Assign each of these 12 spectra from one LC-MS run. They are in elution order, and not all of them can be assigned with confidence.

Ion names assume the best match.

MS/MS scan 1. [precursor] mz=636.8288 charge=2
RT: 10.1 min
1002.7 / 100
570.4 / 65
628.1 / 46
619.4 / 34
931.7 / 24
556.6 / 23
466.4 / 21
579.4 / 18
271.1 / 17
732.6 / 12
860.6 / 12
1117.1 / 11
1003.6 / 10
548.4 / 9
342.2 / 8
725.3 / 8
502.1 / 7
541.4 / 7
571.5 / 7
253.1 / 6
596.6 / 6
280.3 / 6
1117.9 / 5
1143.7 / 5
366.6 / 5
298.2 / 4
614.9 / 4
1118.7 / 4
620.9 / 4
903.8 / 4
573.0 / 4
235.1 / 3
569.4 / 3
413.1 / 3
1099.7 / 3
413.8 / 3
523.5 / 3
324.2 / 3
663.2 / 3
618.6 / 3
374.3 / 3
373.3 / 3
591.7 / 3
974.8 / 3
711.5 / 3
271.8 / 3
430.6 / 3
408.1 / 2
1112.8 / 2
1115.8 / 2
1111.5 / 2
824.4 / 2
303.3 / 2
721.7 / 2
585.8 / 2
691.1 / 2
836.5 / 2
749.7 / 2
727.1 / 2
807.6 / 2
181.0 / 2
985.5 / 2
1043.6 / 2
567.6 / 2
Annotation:
271.1,y2
342.2,y3
541.4,y5
725.3,y7
548.4,b2
619.4,b3
732.6,b4
860.6,b5
931.7,b6
1002.7,b7
570.4,b8^2
324.2,y3-18
836.5,y8-18
628.1,precursor-18^2
1003.6,b7 M+1
Possible identities: {"(tmtpro)-NEAIQAAHD": "99%"}
Monoisotopic mass: 1271.6431 Da
Protein: Ubiquitin carboxyl-terminal hydrolase isozyme L1 (UCHL1, P09936)
Protein's organism: Homo sapiens

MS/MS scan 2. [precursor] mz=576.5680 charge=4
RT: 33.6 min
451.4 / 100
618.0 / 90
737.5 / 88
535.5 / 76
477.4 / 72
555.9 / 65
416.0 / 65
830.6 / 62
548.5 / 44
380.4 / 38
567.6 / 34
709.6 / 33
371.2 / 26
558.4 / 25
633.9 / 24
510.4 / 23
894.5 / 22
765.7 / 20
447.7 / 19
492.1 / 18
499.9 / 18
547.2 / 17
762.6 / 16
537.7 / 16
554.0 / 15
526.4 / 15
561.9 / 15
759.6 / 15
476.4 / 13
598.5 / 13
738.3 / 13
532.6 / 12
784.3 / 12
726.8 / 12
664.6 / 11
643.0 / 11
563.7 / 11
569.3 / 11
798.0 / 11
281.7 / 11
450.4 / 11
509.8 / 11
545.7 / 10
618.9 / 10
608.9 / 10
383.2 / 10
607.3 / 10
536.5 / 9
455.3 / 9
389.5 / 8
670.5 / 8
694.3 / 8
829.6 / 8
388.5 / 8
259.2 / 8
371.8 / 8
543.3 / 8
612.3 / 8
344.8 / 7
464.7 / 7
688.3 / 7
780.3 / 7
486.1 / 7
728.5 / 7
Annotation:
451.4,y1
709.6,y3
780.3,y4
618.0,y10^2
737.5,y13^2
688.3,b5
344.8,b5^2
759.6,b6
830.6,b7
535.5,b10^2
643.0,b13^2
798.0,b17^2
728.5,y13-18^2
670.5,b5-18
762.6,b16^2 or y4-18
Possible identities: {"(tmtpro)-AAPGSAAPAAGSAPAAAEEK(tmtpro)": "99%"}
Monoisotopic mass: 2302.2414 Da
Protein: Large ribosomal subunit protein P2 (RPLP2, P05387)
Protein's organism: Homo sapiens

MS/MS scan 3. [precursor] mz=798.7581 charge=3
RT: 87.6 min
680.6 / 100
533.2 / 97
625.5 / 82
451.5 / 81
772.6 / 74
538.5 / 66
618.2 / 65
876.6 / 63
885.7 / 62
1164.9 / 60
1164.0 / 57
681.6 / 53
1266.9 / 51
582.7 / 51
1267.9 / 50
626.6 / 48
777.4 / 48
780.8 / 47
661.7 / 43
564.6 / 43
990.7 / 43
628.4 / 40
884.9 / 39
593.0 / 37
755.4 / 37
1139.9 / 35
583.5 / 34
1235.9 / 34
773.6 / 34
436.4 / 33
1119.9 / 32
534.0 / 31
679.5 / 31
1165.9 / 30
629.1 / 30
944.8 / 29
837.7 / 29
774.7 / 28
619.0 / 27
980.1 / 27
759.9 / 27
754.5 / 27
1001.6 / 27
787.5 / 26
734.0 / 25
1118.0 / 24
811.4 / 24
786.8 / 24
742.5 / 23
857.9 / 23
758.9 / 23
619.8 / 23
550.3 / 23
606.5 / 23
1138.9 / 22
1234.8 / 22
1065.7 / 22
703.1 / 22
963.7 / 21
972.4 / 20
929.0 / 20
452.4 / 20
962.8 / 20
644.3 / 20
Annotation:
451.5,y1
538.5,y2
625.5,y3
772.6,y4
885.7,y5
679.5,b3
837.7,b5
1065.7,b7
972.4,b16^2
754.5,y4-18
606.5,y9-18^2
452.4,y1 M+1
773.6,y4 M+1
Possible identities: {"(tmtpro)-C(cam)TLSAN(deam)LVASGELM(ox)SSK(tmtpro) isolated at M+1": "90%"}
Monoisotopic mass: 2392.2475 Da
Protein: U5 small nuclear ribonucleoprotein 200 kDa helicase (SNRNP200, O75643)
Protein's organism: Homo sapiens

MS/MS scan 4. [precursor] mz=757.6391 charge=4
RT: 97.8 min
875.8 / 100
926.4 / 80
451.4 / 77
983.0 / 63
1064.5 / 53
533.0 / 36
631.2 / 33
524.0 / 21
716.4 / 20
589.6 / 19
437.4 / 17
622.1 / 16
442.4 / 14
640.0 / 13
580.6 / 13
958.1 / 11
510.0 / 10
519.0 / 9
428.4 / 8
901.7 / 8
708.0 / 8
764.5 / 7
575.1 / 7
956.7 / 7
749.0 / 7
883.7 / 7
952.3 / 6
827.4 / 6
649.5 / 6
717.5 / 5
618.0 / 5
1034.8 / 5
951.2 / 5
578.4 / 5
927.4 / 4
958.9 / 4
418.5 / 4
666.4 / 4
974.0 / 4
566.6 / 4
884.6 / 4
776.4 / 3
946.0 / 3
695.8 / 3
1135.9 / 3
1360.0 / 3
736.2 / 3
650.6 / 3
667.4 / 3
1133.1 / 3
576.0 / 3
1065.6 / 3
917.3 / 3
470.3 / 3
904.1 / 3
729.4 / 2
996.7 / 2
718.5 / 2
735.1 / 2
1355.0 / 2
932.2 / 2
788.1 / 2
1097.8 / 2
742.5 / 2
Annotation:
716.4,y7
875.8,y13^2
926.4,y14^2
983.0,y15^2
418.5,b1
578.4,b2
649.5,b3
764.5,b4
901.7,b5
451.4,b5^2
533.0,b6^2
589.6,b7^2
640.0,b8^2
442.4,b5-18^2
524.0,b6-18^2
580.6,b7-18^2
1064.5,b6 or y16^2
650.6,b3 M+1
717.5,y7 M+1
Possible identities: {"(tmtpro)-IC(cam)AN(deam)HYITPMMELK(tmtpro)PNAGSDR": "95%"}
Monoisotopic mass: 3026.5273 Da
Protein: Ran-specific GTPase-activating protein (RANBP1, P43487)
Protein's organism: Homo sapiens

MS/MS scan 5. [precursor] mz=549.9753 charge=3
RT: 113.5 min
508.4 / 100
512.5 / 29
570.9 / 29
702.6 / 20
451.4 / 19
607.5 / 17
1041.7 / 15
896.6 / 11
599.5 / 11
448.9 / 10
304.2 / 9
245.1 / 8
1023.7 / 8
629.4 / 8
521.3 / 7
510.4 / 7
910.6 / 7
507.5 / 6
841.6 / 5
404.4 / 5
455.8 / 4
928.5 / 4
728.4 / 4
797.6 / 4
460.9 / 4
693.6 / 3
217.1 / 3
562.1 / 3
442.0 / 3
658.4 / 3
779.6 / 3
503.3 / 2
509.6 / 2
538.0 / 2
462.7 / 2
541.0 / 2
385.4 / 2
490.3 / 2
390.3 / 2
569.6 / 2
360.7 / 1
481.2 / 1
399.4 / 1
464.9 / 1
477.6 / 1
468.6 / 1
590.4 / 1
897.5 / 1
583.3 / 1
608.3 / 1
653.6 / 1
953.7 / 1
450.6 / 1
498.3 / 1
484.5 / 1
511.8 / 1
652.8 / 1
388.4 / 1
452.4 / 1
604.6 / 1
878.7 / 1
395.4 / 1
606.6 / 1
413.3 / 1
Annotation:
451.4,y1
508.4,y2
607.5,y3
304.2,y3^2
404.4,y5^2
460.9,y6^2
510.4,y7^2
245.1,b2
629.4,b6
728.4,b7
841.6,b8
928.5,b9
1041.7,b10
521.3,b10^2
570.9,b11^2
599.5,b12^2
693.6,y11-18^2
910.6,b9-18
1023.7,b10-18
512.5,b10-18^2
562.1,b11-18^2
702.6,y11^2 or y4-18
452.4,y1 M+1
509.6,y2 M+1
608.3,y3 M+1
Possible identities: {"DEPTGEVLSLVGK(tmtpro)": "99%"}
Monoisotopic mass: 1646.9052 Da
Protein: U5 small nuclear ribonucleoprotein 200 kDa helicase (SNRNP200, O75643)
Protein's organism: Homo sapiens

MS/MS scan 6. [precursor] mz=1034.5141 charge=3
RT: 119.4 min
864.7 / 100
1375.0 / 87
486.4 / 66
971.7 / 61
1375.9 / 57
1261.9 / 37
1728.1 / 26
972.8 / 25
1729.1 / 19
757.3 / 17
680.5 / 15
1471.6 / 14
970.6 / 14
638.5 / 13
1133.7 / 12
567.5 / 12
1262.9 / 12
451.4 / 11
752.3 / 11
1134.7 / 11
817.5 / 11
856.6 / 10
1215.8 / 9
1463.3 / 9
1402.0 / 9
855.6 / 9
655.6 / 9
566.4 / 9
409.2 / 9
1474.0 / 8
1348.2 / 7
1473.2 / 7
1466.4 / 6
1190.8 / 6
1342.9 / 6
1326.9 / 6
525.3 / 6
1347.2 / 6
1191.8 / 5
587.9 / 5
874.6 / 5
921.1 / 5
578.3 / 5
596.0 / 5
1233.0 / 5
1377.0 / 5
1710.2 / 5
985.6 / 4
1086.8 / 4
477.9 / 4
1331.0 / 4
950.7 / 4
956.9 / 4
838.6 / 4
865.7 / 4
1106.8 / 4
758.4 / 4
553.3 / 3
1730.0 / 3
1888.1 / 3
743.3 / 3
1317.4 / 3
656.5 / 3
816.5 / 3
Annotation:
451.4,y1
566.4,y2
680.5,y3
817.5,y4
874.6,y5
971.7,y6
486.4,y6^2
1086.8,y7
1215.8,y8
1402.0,y9
752.3,y10^2
1728.1,y12
864.7,y12^2
921.1,y13^2
956.9,y14^2
1233.0,y18^2
525.3,b2
638.5,b3
856.6,b4
970.6,b5
1133.7,b6
567.5,b6^2
1190.8,b7
1261.9,b8
1375.0,b9
855.6,y12-18^2
838.6,b4-18
1317.4,b20-18^2
972.8,y6 M+1
1191.8,b7 M+1
1262.9,b8 M+1
1375.9,b9 M+1
1729.1,y12 M+1
Possible identities: {"(tmtpro)-GYIW(diox)NYGAIPQTWEDPGHNDK(tmtpro)": "90%"}
Monoisotopic mass: 3100.5176 Da
Protein: Inorganic pyrophosphatase (PPA1, Q15181)
Protein's organism: Homo sapiens

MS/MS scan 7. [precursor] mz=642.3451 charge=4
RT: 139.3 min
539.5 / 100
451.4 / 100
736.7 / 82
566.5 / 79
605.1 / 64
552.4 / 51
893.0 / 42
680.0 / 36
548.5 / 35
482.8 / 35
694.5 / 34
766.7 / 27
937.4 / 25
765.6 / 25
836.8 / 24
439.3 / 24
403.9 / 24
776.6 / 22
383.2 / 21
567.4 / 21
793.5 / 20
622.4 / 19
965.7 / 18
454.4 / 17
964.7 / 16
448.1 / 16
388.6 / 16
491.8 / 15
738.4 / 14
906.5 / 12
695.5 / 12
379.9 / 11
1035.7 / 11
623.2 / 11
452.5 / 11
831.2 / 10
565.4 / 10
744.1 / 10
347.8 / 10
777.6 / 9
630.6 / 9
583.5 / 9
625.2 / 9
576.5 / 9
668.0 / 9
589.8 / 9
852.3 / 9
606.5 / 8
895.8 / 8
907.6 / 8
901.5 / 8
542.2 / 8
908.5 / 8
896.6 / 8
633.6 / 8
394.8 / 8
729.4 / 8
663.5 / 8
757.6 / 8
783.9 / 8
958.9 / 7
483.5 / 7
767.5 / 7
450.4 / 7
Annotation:
451.4,y1
566.5,y2
694.5,y4
347.8,y4^2
765.6,y5
965.7,y7
483.5,y7^2
680.0,y10^2
736.7,y11^2
836.8,y13^2
605.1,b8^2
744.1,b10^2
852.3,b12^2
901.5,b13^2
548.5,y2-18 or b7^2
622.4,b2 or y9^2
452.5,y1 M+1
567.4,y2 M+1
Possible identities: {"(tmtpro)-W(diox)VTTASLLDYDTVAGADK(tmtpro)": "90%"}
Monoisotopic mass: 2565.3459 Da
Protein: Splicing factor 3B subunit 3 (SF3B3, Q15393)
Protein's organism: Homo sapiens

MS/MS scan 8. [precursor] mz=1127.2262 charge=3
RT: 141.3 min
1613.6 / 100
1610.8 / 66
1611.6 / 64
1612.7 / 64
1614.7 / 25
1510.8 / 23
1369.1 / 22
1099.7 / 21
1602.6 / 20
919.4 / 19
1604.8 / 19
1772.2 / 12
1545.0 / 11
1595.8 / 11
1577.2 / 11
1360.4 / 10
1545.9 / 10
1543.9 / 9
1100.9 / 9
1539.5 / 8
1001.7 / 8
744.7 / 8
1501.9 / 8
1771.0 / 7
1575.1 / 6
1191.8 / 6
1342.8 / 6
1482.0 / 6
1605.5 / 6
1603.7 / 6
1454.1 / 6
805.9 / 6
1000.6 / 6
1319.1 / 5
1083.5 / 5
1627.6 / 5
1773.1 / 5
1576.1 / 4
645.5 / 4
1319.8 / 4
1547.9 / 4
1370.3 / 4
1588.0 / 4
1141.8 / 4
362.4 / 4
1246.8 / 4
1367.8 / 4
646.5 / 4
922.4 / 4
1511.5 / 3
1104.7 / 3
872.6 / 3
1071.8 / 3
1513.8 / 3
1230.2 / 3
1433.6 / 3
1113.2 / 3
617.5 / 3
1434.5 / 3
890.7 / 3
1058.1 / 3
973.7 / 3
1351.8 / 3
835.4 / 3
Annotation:
835.4,y7
1342.8,y11
1771.0,y14
362.4,b1
645.5,b4
744.7,b5
872.6,b6
1000.6,b7
1099.7,b8
1454.1,b12
805.9,b13^2
1543.9,y12-17
617.5,a4
1071.8,a8
1100.9,b8 M+1
Possible identities: {"(tmtpro)-GGPEVQQVPAGERPLW(diox)FIC(cam)SGMGTQWR": "35%"}

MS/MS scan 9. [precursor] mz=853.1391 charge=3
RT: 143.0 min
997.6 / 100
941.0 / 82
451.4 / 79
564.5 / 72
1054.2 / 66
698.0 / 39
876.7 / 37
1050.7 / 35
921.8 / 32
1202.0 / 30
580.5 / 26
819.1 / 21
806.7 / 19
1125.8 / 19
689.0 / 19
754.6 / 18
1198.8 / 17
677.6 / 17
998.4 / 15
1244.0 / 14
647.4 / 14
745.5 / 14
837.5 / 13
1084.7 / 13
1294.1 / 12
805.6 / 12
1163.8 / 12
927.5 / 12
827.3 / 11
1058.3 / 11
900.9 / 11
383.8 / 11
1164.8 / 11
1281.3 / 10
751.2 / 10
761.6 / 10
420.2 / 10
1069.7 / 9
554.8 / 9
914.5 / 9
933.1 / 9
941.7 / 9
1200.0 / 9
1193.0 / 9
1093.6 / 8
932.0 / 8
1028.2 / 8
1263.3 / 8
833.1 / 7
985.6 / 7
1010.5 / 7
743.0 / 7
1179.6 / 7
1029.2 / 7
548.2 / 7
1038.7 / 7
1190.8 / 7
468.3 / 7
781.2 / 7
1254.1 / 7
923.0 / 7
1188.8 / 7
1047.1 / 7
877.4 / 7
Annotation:
451.4,y1
564.5,y2
677.6,y3
806.7,y4
921.8,y5
1050.7,y6
1163.8,y7
1069.7,y16^2
420.2,b1
1038.7,b6
1125.8,b7
647.4,b9^2
698.0,b10^2
754.6,b11^2
819.1,b12^2
876.7,b13^2
941.0,b14^2
997.6,b15^2
1054.2,b16^2
689.0,b10-18^2
745.5,b11-18^2
1164.8,y7 M+1
Possible identities: {"(tmtpro)-DRDVTFSPATIEN(deam)ELIK(tmtpro)": "99%"}
Monoisotopic mass: 2556.3932 Da
Protein: Mesencephalic astrocyte-derived neurotrophic factor (MANF, P55145)
Protein's organism: Homo sapiens

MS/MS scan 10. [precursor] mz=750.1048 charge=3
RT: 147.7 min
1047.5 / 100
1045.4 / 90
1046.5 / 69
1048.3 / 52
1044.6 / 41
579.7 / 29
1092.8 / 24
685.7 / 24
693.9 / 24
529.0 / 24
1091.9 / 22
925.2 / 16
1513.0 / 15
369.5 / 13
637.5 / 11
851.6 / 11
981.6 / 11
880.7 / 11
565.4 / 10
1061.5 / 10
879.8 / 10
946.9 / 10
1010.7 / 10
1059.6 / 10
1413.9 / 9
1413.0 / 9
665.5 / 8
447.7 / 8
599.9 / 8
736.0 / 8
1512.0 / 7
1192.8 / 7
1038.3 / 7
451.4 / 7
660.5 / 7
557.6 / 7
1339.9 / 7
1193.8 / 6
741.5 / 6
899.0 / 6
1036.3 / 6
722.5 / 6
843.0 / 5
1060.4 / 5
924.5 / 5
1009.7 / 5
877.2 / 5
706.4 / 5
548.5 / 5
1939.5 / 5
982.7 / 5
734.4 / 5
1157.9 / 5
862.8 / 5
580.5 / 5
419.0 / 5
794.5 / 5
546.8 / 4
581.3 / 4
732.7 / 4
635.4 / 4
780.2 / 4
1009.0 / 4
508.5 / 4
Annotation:
548.5,y4
879.8,y6
1192.8,y9
1413.0,y11
1512.0,y12
369.5,b1^2
419.0,b2^2
529.0,b4^2
1157.9,b5
579.7,b5^2
685.7,b7^2
794.5,b8^2
924.5,b10^2
1193.8,y9 M+1
1413.9,y11 M+1
Possible identities: {"(tmtpro)-K(tmtpro)VGYTPDW(diox)IFLLR": "90%"}
Monoisotopic mass: 2247.2913 Da

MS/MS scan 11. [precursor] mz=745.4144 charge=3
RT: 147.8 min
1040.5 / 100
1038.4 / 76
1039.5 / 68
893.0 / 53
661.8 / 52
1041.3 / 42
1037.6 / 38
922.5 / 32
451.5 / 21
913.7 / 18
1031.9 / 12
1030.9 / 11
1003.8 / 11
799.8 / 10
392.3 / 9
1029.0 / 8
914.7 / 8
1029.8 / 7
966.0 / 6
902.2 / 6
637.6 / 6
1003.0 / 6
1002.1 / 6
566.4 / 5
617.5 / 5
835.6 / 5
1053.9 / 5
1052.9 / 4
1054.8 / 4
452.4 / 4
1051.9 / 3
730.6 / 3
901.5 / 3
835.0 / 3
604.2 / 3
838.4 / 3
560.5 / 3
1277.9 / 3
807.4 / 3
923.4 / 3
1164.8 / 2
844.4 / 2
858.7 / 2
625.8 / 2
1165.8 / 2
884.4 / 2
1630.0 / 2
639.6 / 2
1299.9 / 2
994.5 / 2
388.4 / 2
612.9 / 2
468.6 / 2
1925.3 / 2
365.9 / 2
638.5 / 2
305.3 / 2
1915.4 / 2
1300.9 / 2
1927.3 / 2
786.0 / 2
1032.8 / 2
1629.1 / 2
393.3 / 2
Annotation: no ion series assigned
Possible identities: unknown

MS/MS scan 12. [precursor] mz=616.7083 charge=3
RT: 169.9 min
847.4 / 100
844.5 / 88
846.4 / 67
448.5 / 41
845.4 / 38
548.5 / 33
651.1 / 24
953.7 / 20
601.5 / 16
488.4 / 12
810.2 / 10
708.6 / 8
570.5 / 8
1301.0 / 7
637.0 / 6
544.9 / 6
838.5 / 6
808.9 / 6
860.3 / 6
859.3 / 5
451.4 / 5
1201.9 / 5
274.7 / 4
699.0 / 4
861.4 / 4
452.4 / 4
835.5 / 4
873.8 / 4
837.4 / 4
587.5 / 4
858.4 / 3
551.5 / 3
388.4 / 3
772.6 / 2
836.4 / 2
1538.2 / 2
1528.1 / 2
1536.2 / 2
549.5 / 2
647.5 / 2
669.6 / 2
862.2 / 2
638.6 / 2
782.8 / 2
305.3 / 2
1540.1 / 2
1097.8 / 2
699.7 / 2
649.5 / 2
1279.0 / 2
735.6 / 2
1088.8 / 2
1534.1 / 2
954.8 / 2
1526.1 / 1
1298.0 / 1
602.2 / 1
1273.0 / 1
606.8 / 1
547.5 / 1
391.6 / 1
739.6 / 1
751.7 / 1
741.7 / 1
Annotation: no ion series assigned
Possible identities: unknown

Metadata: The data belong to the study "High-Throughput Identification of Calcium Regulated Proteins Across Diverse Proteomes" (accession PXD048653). The sample was sourced from Homo sapiens. HEK293T lysate mixed with EGTA, CaCl2, MgCl2 or both, heated 42-62 °C, soluble fraction collected; reduced, alkylated, SP3 cleanup, LysC/trypsin digestion, TMTpro labelling, fractionation; Orbitrap Eclipse LC-MS/MS. Experimental condition: strain: HEK293T; material: cell lysate, soluble fraction after heating; treatment: thermal gradient 42-62 °C (PISA). Digest: trypsin. Instrument used: Orbitrap Eclipse. Fragmentation used: CID. Fragments were measured at unit resolution, so match them within 0.5 m/z.